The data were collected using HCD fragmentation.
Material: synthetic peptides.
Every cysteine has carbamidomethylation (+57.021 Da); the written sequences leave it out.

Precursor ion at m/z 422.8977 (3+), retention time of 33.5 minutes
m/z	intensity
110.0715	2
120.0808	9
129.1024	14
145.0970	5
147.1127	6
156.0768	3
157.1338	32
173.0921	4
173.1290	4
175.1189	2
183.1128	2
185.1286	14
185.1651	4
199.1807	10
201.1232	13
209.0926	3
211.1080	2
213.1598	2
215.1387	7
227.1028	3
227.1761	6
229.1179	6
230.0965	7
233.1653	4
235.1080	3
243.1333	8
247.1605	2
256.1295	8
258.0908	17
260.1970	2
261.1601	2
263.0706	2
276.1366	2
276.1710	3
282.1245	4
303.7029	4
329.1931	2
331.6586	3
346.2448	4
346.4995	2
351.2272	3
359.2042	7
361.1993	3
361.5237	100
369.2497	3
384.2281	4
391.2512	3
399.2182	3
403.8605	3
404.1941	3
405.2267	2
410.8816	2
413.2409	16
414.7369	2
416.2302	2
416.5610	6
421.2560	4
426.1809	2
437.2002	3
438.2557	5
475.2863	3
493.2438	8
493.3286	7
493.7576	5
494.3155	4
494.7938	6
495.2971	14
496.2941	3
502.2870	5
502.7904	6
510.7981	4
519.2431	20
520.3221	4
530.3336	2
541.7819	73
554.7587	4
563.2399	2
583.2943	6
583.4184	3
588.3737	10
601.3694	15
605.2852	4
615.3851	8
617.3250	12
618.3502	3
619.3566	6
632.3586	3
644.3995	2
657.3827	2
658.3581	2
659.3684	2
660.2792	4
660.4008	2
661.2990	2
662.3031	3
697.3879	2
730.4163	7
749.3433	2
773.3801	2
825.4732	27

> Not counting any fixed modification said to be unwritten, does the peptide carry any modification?
No, none to report.

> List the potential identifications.
ALPCPAHVVFR (prob. 99%)

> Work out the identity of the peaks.
imm. H: 110.0715
imm. F: 120.0808
a2: 157.1338
y1: 175.1189
b2: 185.1286
y5^2: 329.1931
y9^3: 361.5237
y10^3: 399.2182
internal-PAHV: 405.2267
y7^2: 413.2409
y3: 421.2560
internal-PCPA: 426.1809
y4: 520.3221
y9^2: 541.7819
internal-PCPAH: 563.2399
y5: 657.3827
internal-PCPAHV: 662.3031
y7: 825.4732